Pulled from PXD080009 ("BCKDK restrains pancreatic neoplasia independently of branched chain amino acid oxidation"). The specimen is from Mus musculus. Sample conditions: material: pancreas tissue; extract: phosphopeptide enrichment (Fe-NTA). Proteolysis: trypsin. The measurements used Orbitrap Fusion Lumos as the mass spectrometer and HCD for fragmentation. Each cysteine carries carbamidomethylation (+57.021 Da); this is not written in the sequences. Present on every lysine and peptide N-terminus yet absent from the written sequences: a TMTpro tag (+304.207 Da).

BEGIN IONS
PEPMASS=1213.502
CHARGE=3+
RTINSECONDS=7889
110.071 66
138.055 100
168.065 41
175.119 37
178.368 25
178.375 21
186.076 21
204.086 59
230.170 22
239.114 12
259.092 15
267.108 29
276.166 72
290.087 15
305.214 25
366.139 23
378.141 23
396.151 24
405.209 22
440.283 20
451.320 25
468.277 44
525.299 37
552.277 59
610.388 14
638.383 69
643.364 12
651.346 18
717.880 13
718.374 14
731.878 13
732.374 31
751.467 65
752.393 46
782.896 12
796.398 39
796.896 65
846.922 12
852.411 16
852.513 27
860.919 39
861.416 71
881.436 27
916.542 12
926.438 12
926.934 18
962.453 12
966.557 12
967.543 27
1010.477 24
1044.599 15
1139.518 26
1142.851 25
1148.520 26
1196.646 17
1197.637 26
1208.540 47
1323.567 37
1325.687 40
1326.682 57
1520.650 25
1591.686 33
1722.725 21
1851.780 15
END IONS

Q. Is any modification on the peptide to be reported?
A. Yes, report phosphorylation on S15 and phosphorylation on S18.

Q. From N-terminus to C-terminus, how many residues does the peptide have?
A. 27 residues in total.

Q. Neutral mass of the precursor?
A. 3637.484 Da, i.e. (m/z − 1.00728) × 3.

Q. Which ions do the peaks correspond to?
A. {"y1": 175.119, "y2": 276.166, "y3": 405.209, "y4": 552.277, "y5": 651.346, "y6": 752.393, "y7": 881.436, "y8": 1010.477, "y9": 1139.518, "b1": 468.277, "b2": 525.299, "b3": 638.383, "b4": 751.467, "b5": 852.513, "b6": 966.557, "b8": 1196.646, "b9": 1325.687, "b10++": 731.878, "b11++": 796.398, "b12++": 860.919, "b13++": 926.438, "y10-H3PO4": 1208.540, "y11-H3PO4": 1323.567, "b12-NH3++": 852.411, "a1": 440.283, "a3": 610.388, "internal-EH-CO": 239.114, "internal-EE": 259.092, "internal-EH": 267.108, "internal-EEH-H2O": 378.141, "internal-EEH": 396.151, "Imm-H": 110.071, "intact tag": 305.214, "b11++ isotope": 796.896, "b12++ isotope": 861.416, "b13++ isotope": 926.934, "b9 isotope": 1326.682}

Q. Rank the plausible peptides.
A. YGLLTNTEEHEEMAS[Phospho]QDS[Phospho]EEETVFETR, near certain, 99%

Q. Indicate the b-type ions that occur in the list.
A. b1, b2, b3, b4, b5, b6, b8, b9, b10, b11, b12 and b13.

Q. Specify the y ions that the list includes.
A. y1, y2, y3, y4, y5, y6, y7, y8 and y9.